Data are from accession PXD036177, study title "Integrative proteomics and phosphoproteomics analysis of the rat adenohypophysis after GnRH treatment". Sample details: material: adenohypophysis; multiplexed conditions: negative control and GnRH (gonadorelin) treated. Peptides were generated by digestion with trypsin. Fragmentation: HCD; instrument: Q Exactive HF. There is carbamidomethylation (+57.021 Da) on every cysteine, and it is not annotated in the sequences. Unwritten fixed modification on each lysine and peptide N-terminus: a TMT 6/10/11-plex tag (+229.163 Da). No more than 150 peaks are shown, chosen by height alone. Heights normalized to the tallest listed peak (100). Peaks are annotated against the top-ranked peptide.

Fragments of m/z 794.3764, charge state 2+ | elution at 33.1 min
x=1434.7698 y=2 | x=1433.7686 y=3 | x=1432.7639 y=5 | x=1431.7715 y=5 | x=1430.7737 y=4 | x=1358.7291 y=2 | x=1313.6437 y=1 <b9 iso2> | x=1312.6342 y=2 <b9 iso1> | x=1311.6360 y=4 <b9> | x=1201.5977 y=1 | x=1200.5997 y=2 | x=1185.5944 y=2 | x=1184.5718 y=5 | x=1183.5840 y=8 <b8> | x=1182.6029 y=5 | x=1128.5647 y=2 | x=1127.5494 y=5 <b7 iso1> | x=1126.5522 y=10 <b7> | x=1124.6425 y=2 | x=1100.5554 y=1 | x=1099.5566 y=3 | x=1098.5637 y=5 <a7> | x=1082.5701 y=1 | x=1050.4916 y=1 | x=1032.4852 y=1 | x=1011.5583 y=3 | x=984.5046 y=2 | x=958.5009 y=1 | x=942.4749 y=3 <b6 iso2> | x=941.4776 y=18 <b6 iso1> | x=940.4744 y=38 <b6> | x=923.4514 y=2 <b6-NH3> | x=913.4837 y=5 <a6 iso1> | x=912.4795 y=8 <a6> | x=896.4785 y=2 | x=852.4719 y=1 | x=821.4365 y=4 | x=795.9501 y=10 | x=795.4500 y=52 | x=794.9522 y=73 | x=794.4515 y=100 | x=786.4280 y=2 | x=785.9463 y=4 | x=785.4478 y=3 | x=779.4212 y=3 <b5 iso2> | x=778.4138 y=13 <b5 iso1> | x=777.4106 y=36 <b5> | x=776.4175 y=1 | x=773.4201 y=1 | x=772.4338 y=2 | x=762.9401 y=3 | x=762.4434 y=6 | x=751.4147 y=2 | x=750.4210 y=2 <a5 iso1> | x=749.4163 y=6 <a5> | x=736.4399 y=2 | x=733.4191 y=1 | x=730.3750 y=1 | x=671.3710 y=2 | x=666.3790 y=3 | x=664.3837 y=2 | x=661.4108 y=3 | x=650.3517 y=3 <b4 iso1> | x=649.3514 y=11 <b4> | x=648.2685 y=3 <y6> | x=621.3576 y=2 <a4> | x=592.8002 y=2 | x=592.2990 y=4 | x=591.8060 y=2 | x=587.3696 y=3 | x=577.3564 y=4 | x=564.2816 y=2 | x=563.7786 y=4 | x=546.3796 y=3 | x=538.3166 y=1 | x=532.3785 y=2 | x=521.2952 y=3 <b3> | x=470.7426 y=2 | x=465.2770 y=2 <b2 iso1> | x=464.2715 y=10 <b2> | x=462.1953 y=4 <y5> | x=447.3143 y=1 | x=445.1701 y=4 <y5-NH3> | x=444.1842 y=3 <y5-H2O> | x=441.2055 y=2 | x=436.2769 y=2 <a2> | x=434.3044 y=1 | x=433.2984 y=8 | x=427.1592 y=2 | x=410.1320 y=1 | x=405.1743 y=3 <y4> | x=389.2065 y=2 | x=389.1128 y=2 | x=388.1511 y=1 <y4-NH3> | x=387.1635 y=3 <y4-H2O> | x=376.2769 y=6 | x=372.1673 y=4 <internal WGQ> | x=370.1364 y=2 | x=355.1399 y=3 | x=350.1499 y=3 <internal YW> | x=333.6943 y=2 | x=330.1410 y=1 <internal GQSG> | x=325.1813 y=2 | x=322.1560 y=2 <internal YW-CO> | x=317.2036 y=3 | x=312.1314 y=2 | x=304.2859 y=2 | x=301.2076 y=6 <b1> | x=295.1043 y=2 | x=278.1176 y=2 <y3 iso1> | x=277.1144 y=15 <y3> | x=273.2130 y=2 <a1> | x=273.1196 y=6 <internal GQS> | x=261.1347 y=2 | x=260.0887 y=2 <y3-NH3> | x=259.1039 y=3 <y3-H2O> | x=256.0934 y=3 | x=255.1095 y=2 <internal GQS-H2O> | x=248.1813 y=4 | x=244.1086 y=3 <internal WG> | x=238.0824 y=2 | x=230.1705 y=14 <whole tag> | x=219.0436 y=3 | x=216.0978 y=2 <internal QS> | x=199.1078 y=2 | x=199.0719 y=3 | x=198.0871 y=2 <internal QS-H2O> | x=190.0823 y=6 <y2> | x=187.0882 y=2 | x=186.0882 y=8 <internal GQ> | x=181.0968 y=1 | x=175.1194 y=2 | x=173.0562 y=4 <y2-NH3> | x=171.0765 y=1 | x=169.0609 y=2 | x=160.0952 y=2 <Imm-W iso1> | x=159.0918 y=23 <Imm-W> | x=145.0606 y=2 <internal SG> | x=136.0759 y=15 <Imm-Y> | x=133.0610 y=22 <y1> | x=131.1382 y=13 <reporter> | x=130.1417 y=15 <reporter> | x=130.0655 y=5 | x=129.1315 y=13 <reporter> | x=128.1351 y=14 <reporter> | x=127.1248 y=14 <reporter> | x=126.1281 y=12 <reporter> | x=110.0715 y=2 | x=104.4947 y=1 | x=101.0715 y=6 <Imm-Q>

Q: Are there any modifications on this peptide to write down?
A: No modifications to list.

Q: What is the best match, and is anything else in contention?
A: AYGQQYWGQSGN
Chance of being right: 99%
Close rivals: none

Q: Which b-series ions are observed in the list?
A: b1, b2, b3, b4, b5, b6, b7, b8 and b9.

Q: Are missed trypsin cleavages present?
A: No.

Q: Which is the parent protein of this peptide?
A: Heterogeneous nuclear ribonucleoprotein U-like protein 2 (Hnrnpul2, A6HZV0), residues 683 to 694.